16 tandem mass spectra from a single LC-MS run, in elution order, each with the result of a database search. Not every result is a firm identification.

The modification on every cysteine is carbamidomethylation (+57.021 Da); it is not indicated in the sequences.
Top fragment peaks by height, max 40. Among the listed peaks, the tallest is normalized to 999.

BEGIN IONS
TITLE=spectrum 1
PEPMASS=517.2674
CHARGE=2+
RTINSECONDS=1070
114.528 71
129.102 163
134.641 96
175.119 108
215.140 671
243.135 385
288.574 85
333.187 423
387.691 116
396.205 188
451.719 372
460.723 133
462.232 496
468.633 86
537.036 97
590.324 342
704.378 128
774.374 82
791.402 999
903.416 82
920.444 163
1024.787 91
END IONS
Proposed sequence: LESNKEGTR, 99%
Error: +0.3 ppm | Bond coverage: 7 of 8
Interpreted peaks: y1 = 175.12; y3 = 333.19; y4 = 462.23; y5 = 590.32; y6 = 704.38; y7 = 791.40; y7++ = 396.21; y8 = 920.44; y8++ = 460.72; b2 = 243.14; y7-NH3 = 774.37; y7-NH3++ = 387.69; y8-NH3 = 903.42; y8-H2O++ = 451.72; a2 = 215.14

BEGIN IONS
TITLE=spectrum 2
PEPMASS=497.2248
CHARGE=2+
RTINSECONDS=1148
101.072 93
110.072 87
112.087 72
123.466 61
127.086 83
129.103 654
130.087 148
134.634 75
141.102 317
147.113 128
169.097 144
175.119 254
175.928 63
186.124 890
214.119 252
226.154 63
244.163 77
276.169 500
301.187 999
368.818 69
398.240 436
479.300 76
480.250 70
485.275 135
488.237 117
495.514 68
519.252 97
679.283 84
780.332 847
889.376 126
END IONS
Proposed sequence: NVTCQDTR, 99%
Error: +0.5 ppm | Bond coverage: 5 of 7
Interpreted peaks: y1 = 175.12; y2 = 276.17; y4 = 519.25; y5 = 679.28; y6 = 780.33; b2 = 214.12; a2 = 186.12; immonium Q = 101.07; immonium R-NH3 = 112.09

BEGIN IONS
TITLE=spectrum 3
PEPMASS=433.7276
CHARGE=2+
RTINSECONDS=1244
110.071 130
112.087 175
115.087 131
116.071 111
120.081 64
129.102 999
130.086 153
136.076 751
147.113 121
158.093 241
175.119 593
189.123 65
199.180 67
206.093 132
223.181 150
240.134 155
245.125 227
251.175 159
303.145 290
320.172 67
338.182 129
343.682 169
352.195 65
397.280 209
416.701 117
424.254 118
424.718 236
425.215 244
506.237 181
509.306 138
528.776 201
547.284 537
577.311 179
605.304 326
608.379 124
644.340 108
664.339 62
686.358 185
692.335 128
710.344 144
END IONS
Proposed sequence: YRDAVSR, 98%
Error: +0.0 ppm | Bond coverage: 5 of 6
Interpreted peaks: y1 = 175.12; y5 = 547.28; y6++ = 352.20; b2 = 320.17; b4 = 506.24; b5 = 605.30; b6 = 692.34; y1-NH3 = 158.09; y2-NH3 = 245.13; y6-NH3 = 686.36; y6-NH3++ = 343.68; b2-NH3 = 303.15; a5 = 577.31; a6 = 664.34; precursor-H2O++ = 424.72; precursor-NH3++ = 425.22; immonium R-NH3 = 112.09; immonium Y = 136.08

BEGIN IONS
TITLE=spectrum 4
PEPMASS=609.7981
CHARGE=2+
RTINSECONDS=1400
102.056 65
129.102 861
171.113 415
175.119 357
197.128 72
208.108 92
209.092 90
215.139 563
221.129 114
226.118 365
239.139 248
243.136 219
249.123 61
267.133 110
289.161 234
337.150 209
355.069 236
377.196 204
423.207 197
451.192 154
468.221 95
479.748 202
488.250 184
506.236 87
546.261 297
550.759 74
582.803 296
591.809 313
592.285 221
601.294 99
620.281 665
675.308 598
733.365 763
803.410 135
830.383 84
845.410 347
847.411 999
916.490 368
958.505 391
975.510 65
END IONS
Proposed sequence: ENKNINEAMR, 99%
Error: -0.5 ppm | Bond coverage: 7 of 9
Interpreted peaks: y1 = 175.12; y3 = 377.20; y4 = 506.24; y5 = 620.28; y6 = 733.37; y7 = 847.41; y8 = 975.51; y8++ = 488.25; y7-NH3 = 830.38; y8-NH3++ = 479.75; b4-H2O = 468.22; a1 = 102.06; precursor-NH3++ = 601.29

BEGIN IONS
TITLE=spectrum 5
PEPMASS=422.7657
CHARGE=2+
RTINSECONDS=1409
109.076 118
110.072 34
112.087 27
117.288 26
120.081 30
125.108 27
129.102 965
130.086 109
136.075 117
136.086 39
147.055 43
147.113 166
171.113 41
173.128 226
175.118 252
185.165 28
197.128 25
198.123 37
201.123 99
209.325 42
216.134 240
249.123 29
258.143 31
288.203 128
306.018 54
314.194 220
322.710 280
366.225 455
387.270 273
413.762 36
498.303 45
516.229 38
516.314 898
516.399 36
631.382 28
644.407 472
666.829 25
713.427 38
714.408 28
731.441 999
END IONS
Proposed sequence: ISKEVIR, 99%
Error: -1.1 ppm | Bond coverage: 6 of 6
Interpreted peaks: y1 = 175.12; y2 = 288.20; y3 = 387.27; y4 = 516.31; y5 = 644.41; y5++ = 322.71; y6 = 731.44; y6++ = 366.23; b2 = 201.12; y4-H2O = 498.30; y5-NH3++ = 314.19; y6-H2O = 713.43; y6-NH3 = 714.41; a2 = 173.13; precursor-H2O++ = 413.76; internal-SK-H2O = 198.12; internal-SK = 216.13; internal-KE = 258.14; immonium R-NH3 = 112.09

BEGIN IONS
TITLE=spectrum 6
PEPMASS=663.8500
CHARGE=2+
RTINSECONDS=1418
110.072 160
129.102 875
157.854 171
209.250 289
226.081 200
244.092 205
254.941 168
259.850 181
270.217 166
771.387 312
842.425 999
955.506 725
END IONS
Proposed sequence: NEKIAVHCTVR, 90%
Error: -1.5 ppm | Bond coverage: 4 of 10
Interpreted peaks: y6 = 771.39; y7 = 842.43; y8 = 955.51; b2 = 244.09; b2-H2O = 226.08; immonium H = 110.07

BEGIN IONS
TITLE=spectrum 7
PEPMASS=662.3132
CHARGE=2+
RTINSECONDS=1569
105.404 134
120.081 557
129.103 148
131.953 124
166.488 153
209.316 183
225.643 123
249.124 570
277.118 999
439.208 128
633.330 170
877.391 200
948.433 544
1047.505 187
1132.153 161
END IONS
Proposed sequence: FEVADEDKQSR, 90%
Error: +1.2 ppm | Bond coverage: 4 of 10
Interpreted peaks: y5 = 633.33; y7 = 877.39; y7++ = 439.21; y8 = 948.43; y9 = 1047.51; b2 = 277.12; a2 = 249.12; immonium F = 120.08

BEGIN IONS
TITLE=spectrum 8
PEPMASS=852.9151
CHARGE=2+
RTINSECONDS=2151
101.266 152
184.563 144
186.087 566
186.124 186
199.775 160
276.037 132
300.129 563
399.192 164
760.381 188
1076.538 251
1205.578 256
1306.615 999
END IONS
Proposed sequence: GQNVTEEECLEKIR, 90%
Error: +0.5 ppm | Bond coverage: 5 of 13
Interpreted peaks: y8 = 1076.54; y9 = 1205.58; y10 = 1306.62; b2 = 186.09; b3 = 300.13

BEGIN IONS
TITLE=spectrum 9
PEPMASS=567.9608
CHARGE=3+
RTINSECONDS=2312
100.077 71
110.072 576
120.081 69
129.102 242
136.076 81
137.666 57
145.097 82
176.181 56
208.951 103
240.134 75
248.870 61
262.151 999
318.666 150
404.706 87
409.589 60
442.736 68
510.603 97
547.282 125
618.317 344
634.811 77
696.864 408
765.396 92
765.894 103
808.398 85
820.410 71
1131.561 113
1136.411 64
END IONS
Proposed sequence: ATHGGRIDYIAGLDSR, 90%
Error: +0.7 ppm | Bond coverage: 6 of 15
Interpreted peaks: y2 = 262.15; y5 = 547.28; y6 = 618.32; y13++ = 696.86; y14++ = 765.40; b8 = 808.40; b8++ = 404.71; a2 = 145.10; immonium H = 110.07; immonium Y = 136.08; y14++ 13C = 765.89

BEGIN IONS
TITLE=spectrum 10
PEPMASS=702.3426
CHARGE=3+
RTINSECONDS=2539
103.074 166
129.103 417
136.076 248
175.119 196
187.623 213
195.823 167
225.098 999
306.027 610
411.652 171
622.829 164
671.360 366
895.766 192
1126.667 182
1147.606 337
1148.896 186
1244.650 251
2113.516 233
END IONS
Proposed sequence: SHGYMSTPPPVKEYLQDR, 90%
Error: +0.6 ppm | Bond coverage: 5 of 17
Interpreted peaks: y1 = 175.12; y9 = 1147.61; y10 = 1244.65; y10++ = 622.83; y11++ = 671.36; b2 = 225.10; immonium Y = 136.08

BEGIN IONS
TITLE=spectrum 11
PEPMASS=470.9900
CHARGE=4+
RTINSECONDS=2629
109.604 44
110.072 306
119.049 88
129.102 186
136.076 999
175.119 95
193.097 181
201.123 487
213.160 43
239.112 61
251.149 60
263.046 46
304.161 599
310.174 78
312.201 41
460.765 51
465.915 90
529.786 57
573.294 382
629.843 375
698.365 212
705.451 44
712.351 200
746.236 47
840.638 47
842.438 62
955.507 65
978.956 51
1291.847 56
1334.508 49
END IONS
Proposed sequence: no peptide assigned

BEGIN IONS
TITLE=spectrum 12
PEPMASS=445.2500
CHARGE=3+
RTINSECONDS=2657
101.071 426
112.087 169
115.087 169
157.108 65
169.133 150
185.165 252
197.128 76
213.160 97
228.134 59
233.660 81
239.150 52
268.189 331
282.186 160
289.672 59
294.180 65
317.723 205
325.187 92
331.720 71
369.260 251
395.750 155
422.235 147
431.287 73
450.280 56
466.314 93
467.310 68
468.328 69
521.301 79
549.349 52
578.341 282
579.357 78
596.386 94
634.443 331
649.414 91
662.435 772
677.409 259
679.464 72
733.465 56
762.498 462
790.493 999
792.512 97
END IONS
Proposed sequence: QVVLEEGTIAFK, 90%
Error: -0.6 ppm | Bond coverage: 3 of 11
Interpreted peaks: y2 = 294.18; y5 = 579.36; b2 = 228.13; a1 = 101.07

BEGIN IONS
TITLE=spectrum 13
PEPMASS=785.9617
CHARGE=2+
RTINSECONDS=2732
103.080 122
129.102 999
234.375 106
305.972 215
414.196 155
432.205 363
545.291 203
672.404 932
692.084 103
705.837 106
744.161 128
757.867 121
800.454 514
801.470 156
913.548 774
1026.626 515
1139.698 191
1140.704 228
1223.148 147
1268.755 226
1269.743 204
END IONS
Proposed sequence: SSKELLLQPVTISR, 90%
Error: -0.1 ppm | Bond coverage: 6 of 13
Interpreted peaks: y6 = 672.40; y7 = 800.45; y8 = 913.55; y9 = 1026.63; y10 = 1139.70; y11 = 1268.76; b4 = 432.21; b5 = 545.29; b4-H2O = 414.20; y10 13C = 1140.70

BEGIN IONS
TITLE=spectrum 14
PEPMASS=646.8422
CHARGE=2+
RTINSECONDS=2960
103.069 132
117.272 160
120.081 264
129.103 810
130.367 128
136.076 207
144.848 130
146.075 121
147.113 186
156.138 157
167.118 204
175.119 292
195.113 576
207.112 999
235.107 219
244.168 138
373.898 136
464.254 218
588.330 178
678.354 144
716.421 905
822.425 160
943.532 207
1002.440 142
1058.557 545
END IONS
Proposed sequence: SFDNIKNWIR, 99%
Error: +2.0 ppm | Bond coverage: 5 of 9
Interpreted peaks: y1 = 175.12; y4 = 588.33; y5 = 716.42; y7 = 943.53; y8 = 1058.56; b2 = 235.11; a2 = 207.11; immonium F = 120.08

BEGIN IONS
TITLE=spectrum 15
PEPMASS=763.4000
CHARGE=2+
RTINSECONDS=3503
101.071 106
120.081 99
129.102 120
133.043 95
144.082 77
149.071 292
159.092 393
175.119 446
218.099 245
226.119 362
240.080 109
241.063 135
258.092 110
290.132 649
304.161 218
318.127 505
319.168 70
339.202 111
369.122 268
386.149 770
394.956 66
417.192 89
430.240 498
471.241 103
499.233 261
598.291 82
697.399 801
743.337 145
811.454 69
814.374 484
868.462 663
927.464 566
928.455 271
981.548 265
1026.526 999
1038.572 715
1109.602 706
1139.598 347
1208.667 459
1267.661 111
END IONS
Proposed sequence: WMVAGLGNPGLPGTR, 99%
Error: -1.1 ppm | Bond coverage: 9 of 14
Interpreted peaks: y1 = 175.12; y4 = 430.24; y7 = 697.40; y8 = 811.45; y9 = 868.46; y10 = 981.55; y11 = 1038.57; y12 = 1109.60; y13 = 1208.67; b2 = 318.13; b3 = 417.19; a2 = 290.13; immonium W = 159.09

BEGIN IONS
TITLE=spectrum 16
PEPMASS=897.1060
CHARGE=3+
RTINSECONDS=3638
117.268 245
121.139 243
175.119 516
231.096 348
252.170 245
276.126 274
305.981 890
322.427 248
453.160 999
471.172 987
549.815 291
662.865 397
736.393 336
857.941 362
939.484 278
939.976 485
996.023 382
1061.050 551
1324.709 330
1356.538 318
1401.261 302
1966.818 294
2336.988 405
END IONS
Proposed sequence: [Gln->pyro-Glu]-QETEVELYNEFPEPIKLDKNDR, 90%
Error: +1.6 ppm | Bond coverage: 8 of 21
Interpreted peaks: y1 = 175.12; y9++ = 549.82; y11 = 1324.71; y11++ = 662.87; y12++ = 736.39; y14++ = 857.94; y15++ = 939.48; y16++ = 996.02; b4 = 471.17; b4-H2O = 453.16; internal-ET = 231.10

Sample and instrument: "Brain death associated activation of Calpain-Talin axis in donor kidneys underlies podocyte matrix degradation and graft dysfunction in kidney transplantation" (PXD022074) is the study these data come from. Derived from Homo sapiens. Conditions of this sample: run type: fraction series; material: kidney cortex biopsy, pooled; fraction: gel slice 20. The sample was digested using trypsin. The data come from Q Exactive HF.